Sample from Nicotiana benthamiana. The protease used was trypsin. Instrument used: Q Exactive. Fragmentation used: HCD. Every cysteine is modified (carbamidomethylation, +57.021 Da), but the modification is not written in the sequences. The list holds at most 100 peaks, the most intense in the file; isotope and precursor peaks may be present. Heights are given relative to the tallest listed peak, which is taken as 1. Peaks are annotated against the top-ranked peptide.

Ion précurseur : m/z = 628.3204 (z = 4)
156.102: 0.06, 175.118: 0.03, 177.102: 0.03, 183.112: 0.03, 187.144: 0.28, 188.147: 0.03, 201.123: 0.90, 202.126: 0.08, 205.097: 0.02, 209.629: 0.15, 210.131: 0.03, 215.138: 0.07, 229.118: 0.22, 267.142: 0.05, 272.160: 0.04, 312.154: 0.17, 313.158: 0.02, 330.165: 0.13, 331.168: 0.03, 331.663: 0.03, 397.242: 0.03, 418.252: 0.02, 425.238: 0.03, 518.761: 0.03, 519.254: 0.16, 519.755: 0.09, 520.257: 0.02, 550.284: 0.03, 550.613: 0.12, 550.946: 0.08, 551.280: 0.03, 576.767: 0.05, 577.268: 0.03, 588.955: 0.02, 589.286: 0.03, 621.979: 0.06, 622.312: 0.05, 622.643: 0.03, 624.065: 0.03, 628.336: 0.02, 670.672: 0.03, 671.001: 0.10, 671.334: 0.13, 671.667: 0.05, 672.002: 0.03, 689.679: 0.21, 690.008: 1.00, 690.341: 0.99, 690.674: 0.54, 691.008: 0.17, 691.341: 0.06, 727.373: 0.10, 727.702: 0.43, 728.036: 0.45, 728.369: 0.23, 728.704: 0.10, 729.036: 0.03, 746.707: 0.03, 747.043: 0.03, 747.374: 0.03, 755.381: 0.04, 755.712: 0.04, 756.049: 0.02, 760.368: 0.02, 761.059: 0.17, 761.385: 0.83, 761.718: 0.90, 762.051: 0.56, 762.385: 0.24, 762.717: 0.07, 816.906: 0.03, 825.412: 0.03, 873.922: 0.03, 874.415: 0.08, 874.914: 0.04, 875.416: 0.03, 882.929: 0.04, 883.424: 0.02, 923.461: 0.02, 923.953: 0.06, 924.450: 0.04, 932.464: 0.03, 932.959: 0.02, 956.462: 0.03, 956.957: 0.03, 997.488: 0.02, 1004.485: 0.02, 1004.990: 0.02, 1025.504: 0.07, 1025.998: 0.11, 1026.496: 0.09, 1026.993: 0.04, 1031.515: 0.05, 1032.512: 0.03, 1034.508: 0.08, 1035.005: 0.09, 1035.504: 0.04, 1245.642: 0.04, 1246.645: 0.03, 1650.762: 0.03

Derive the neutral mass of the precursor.
The neutral mass is 2509.252 Da, from (m/z − 1.00728) × 4.

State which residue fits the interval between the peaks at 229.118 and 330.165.
The peaks are 101.047 apart, matching threonine (T) with residue mass 101.048.

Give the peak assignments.
175.118 → y1
418.252 → y3
209.629 → y3^2+
267.142 → y4^2+
331.663 → y5^2+
519.254 → y8^2+
576.767 → y9^2+
825.412 → y13^2+
550.613 → y13^3+
882.929 → y14^2+
588.955 → y14^3+
932.464 → y15^2+
621.979 → y15^3+
671.001 → y16^3+
1034.508 → y17^2+
690.008 → y17^3+
727.702 → y18^3+
761.385 → y19^3+
229.118 → b2
330.165 → b3
816.906 → y13-NH3^2+
873.922 → y14-H2O^2+
874.415 → y14-NH3^2+
923.461 → y15-H2O^2+
923.953 → y15-NH3^2+
997.488 → y16-NH3^2+
1025.504 → y17-H2O^2+
1025.998 → y17-NH3^2+
312.154 → b3-H2O
425.238 → b4-H2O
201.123 → a2
624.065 → prec-NH3^4+
177.102 → int GF-CO
187.144 → int IT-CO
205.097 → int GF
215.138 → int IT
272.160 → int TLG
188.147 → int IT-CO isotope
202.126 → a2 isotope
210.131 → y3^2+ isotope
313.158 → b3-H2O isotope
331.168 → b3 isotope
519.755 → y8^2+ isotope
520.257 → y8^2+ 2nd isotope
550.946 → y13^3+ isotope
551.280 → y13^3+ 2nd isotope
577.268 → y9^2+ isotope
589.286 → y14^3+ isotope
622.312 → y15^3+ isotope
622.643 → y15^3+ 2nd isotope
671.334 → y16^3+ isotope
671.667 → y16^3+ 2nd isotope
672.002 → y16^3+ 3rd isotope
690.341 → y17^3+ isotope
690.674 → y17^3+ 2nd isotope
691.008 → y17^3+ 3rd isotope
728.036 → y18^3+ isotope
728.369 → y18^3+ 2nd isotope
728.704 → y18^3+ 3rd isotope
761.718 → y19^3+ isotope
762.051 → y19^3+ 2nd isotope
762.385 → y19^3+ 3rd isotope
874.914 → y14-NH3^2+ isotope
875.416 → y14-NH3^2+ 2nd isotope
883.424 → y14^2+ isotope
924.450 → y15-NH3^2+ isotope
932.959 → y15^2+ isotope
1026.496 → y17-NH3^2+ isotope
1026.993 → y17-NH3^2+ 2nd isotope
1035.005 → y17^2+ isotope
1035.504 → y17^2+ 2nd isotope

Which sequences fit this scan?
DITLGFVDLLRDDFVEQ[+0.9840]DRSR
Conf.: 98%

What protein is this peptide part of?
Ribulose bisphosphate carboxylase large chain (rbcL, Q3C1J4, Nicotiana sylvestris), residues 340 to 360 (not unique: other genes encoding it, 1).

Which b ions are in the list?
b2 and b3.